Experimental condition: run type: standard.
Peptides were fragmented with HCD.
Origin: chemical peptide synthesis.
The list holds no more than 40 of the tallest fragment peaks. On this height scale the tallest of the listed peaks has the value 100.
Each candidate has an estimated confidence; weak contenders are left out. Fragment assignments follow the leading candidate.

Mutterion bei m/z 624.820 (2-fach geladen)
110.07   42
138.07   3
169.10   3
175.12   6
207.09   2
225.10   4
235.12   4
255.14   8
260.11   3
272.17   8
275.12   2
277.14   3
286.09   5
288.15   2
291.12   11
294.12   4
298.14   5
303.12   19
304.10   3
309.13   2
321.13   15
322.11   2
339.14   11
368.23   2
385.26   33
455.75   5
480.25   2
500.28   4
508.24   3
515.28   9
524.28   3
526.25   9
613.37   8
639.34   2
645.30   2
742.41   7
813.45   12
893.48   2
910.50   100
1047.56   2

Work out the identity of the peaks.
175.12: y(1)
272.17: y(2)
385.26: y(3)
500.28: y(4)
613.37: y(5)
742.41: y(6)
813.45: y(7)
910.50: y(8)
455.75: y(8)^2
1047.56: y(9)
524.28: y(9)^2
339.14: b(3)
255.14: y(2)-17
368.23: y(3)-17
893.48: y(8)-17
515.28: y(9)-18^2
321.13: b(3)-18
322.11: b(3)-17
169.10: internal PA
207.09: internal SH-18
225.10: internal SH
235.12: internal HP
298.14: internal PAE
526.25: internal PAELD
639.34: internal PAELDL
110.07: Imm-H

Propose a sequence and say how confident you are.
#1 NSHPAELDLPR (0.99)